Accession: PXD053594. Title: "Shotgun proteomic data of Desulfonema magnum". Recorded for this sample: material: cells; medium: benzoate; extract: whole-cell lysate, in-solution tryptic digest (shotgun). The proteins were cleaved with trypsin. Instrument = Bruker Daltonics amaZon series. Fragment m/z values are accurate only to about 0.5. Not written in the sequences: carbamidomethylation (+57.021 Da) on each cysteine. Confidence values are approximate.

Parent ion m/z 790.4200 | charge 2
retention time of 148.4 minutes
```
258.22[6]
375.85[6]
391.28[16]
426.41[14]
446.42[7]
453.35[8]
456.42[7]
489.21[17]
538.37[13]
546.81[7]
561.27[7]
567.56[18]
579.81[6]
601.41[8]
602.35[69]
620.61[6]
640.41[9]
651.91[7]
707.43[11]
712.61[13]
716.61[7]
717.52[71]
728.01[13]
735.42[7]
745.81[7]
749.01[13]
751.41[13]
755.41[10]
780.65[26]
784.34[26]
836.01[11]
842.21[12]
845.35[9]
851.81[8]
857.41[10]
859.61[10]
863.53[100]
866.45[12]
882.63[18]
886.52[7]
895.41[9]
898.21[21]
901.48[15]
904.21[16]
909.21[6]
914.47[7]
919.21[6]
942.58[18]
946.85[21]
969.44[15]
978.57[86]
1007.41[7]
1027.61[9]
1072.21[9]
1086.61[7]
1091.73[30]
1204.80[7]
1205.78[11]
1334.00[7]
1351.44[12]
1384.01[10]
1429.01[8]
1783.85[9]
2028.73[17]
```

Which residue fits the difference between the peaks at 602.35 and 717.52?
Subtraction gives 115.17, which matches the residue mass of aspartate (D) (115.03).

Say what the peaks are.
391.28: y3
538.37: y4
602.35: b5
717.52: b6
863.53: y7
978.57: y8
1091.73: y9
1204.80: y10

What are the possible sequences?
- FVELLDPEVFSER | 99%

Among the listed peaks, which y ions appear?
y3, y4, y7, y8, y9 and y10.

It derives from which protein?
Adenylosuccinate synthetase (purA, A0A975BJN6), residues 148 to 160.

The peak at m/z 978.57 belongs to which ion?
That peak, m/z 978.57, is y8: the last 8 residues (DPEVFSER), charge 1+.